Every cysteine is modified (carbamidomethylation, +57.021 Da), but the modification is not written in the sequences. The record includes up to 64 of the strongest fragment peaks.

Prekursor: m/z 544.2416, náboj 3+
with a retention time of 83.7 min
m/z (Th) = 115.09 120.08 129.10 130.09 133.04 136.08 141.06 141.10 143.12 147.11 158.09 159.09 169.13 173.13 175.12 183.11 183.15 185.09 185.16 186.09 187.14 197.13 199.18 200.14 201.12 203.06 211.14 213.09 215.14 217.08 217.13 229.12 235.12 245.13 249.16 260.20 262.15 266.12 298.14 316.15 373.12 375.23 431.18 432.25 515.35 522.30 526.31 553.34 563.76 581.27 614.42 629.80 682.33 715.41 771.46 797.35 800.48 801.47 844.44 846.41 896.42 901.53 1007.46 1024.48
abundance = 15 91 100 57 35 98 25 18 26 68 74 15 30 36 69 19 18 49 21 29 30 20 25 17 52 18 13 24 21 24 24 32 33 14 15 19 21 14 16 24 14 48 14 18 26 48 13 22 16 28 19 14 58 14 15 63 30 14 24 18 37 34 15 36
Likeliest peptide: DPCPHQVDCFLSR
How sure: secure, 99%
PTMs: only the fixed ones
Calculated mass: 1629.7028 Da
Precursor mass error: +0.1 ppm
Taxon: Mus musculus
Precursor neutral mass: 1629.703 Da
Order not shown by the fragments: D1-P2
Labelled peaks:
| m/z | ion |
|---|---|
| 175.12 | y1 |
| 262.15 | y2 |
| 375.23 | y3 |
| 522.30 | y4 |
| 682.33 | y5 |
| 797.35 | y6 |
| 896.42 | y7 |
| 1024.48 | y8 |
| 581.27 | y9 2+ |
| 629.80 | y10 2+ |
| 213.09 | b2 |
| 373.12 | b3 |
| 158.09 | y1-NH3 |
| 1007.46 | y8-NH3 |
| 185.09 | a2 |
| 120.08 | imm F |
| 133.04 | imm C(cam) |

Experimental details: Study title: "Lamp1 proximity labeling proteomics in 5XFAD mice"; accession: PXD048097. This one is from Mus musculus. Sample details: treatment: proximity labeling with Lamp1 bait. Enzymatic digestion was performed using trypsin. For these measurements the instrument was Q Exactive and fragmentation was done by HCD.